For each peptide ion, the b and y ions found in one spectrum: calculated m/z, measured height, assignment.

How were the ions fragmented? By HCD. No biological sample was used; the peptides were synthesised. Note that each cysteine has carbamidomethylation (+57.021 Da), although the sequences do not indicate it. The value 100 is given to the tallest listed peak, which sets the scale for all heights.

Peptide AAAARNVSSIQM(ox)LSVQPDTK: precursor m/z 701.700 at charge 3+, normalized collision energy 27
143.08 5 b2
147.11 11 y1
248.16 22 y2
414.72 5 b9^2
444.25 5 y8^2
460.24 100 y4
471.26 5 b10^2
535.29 22 b11^2
555.30 8 b6
581.79 11 y10^2
588.30 22 y5
608.81 73 b12^2
638.33 5 y11^2
654.37 19 b7
665.35 19 b13^2
687.37 38 y6
708.87 8 b14^2
741.40 22 b8
774.40 78 y7
828.43 41 b9
887.48 46 y8
941.52 51 b10
945.49 8 y17^2
1034.52 30 y9
1069.57 19 b11
1162.58 14 y10
1216.61 5 b12

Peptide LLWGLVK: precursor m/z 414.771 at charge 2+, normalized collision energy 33
147.11 25 y1
227.18 11 b2
246.18 34 y2
359.27 9 y3
416.29 37 y4
470.28 7 b4
602.37 100 y5
715.45 31 y6

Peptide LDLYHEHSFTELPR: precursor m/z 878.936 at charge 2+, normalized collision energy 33
175.12 18 y1
229.12 13 b2
272.17 40 y2
342.20 31 b3
385.26 27 y3
615.35 23 y5
626.81 79 y10^2
642.32 27 b5
708.34 20 y11^2
762.41 24 y6
764.88 44 y12^2
771.37 31 b6
849.45 56 y7
908.43 14 b7
986.51 100 y8
1115.55 74 y9
1252.61 48 y10
1372.62 9 b11
1415.67 16 y11

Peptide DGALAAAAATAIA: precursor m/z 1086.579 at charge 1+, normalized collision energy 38
173.06 20 b2
203.14 3 y2
244.09 100 b3
357.18 38 b4
428.21 50 b5
499.25 69 b6
570.29 58 b7
641.33 28 b8
712.36 5 b9

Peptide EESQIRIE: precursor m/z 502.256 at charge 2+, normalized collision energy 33
148.06 12 y1
259.09 12 b2
261.14 7 y2
417.25 58 y3
530.33 73 y4
658.39 23 y5
745.42 100 y6
856.45 7 b7
874.46 11 y7

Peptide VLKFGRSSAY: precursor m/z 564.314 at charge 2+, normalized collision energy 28
182.08 23 y1
213.16 20 b2
253.12 4 y2
341.25 5 b3
438.26 2 b8^2
458.24 100 y8^2
473.78 11 b9^2
488.32 9 b4
514.78 29 y9^2
583.28 1 y5
640.30 26 y6
787.37 63 y7
915.47 39 y8
946.55 2 b9
1028.55 3 y9

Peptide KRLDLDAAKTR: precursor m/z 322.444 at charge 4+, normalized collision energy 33
175.12 100 y1
238.15 13 y4^2
273.67 12 y5^2
276.17 95 y2
404.26 56 y3
475.30 48 y4
513.31 16 b4
546.34 25 y5
626.40 11 b5
661.36 21 y6
741.43 15 b6

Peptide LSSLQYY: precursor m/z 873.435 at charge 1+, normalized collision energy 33
182.08 100 y1
201.12 100 b2
288.16 71 b3
345.14 37 y2
401.24 32 b4
473.20 13 y3
529.30 34 b5
692.36 11 b6